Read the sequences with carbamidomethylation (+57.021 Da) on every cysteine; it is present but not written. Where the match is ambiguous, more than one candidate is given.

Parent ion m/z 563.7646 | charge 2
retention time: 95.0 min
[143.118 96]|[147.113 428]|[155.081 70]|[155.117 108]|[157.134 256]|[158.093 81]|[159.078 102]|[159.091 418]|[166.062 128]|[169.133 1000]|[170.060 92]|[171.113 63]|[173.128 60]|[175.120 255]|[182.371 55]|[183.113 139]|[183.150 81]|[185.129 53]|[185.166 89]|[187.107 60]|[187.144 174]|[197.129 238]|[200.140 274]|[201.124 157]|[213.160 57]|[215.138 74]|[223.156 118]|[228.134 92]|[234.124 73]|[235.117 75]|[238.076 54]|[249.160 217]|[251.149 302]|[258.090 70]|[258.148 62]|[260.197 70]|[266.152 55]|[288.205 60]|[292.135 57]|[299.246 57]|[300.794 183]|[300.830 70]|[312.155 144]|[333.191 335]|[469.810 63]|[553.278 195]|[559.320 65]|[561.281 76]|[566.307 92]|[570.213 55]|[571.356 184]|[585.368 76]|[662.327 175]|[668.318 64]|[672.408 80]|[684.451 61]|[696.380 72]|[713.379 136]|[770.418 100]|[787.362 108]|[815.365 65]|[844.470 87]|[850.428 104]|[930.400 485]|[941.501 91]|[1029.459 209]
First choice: PVDFN[+0.9840]GYWK, probability 0.98
Error: +1.4 ppm | Share of listed intensity explained: 38% | Cleavages seen: 6 of 8 | Protein: Retinol-binding protein 1 (Rbp1, P02696) | Protein positions: 2-10 | Organism: Rattus norvegicus | Observed mass: 1125.515 Da | Residues whose order the peaks leave open: F4-N5, G6-Y7
Peak annotations:
147.113,y1+
159.091,Imm-W
169.133,a2+
197.129,b2+
312.155,b3+
333.191,y2+
553.278,y4+
815.365,y6+
930.400,y7+
1029.459,y8+

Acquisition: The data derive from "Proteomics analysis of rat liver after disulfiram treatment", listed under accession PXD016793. The sample is from Rattus norvegicus. Conditions of this sample: strain: Sprague-Dawley; material: liver; treatment: none (standard diet alone); dose: 0 mg/kg body weight; medium: standard diet; time: 12 weeks. The sample was digested using trypsin. Data were collected with HCD fragmentation on Q Exactive.